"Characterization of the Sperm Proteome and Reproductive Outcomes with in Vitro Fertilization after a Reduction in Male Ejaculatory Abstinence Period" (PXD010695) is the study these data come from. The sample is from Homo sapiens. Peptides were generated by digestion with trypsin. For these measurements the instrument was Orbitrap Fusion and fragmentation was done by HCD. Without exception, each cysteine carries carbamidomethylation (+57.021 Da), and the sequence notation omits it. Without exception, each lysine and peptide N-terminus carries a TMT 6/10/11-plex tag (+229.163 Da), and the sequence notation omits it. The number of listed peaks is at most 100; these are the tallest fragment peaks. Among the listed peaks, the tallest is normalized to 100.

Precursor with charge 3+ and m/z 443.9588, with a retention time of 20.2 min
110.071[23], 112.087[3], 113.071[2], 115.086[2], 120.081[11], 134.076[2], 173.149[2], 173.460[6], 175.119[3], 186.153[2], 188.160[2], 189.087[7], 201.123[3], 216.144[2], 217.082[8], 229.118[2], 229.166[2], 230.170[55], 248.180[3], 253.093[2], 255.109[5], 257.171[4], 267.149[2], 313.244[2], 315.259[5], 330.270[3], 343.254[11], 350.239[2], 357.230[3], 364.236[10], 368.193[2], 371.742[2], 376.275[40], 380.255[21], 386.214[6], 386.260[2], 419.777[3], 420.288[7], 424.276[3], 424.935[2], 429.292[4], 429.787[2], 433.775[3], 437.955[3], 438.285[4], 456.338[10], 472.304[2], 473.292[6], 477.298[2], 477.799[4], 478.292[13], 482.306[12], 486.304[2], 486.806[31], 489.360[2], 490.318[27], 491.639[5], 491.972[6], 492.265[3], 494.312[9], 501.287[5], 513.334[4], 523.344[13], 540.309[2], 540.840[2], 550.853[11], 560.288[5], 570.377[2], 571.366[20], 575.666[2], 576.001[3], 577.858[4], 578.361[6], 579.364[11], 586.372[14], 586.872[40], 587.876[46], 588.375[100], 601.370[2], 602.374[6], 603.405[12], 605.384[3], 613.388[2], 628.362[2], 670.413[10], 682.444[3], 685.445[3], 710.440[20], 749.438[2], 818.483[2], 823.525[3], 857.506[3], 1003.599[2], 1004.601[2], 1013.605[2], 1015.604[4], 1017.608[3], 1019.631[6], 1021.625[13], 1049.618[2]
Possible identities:
  LIDRLNK - 0.98
PTMs: only the fixed ones | Monoisotopic mass: 1328.8546 Da | Error: +0.0 ppm | Explained intensity: 35% | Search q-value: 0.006 | Observed mass: 1328.855 Da | Order taken from the database: none
Assigned peaks: immonium R-NH3 = 112.087, intact tag = 230.170, a1 = 315.259, b1 = 343.254, b4²⁺ = 364.236, y4-NH3²⁺ = 371.742, y1 = 376.275, y4²⁺ = 380.255, precursor-H2O³⁺ = 437.955, precursor-NH3³⁺ = 438.285, b2 = 456.338, y2-H2O = 472.304, y2-NH3 = 473.292, b6²⁺ = 477.799, y2 = 490.318, y6²⁺ = 494.312, b3 = 571.366, y3-NH3 = 586.372, y3 = 603.405, b4-NH3 = 710.440, b5-NH3 = 823.525, y5-NH3 = 857.506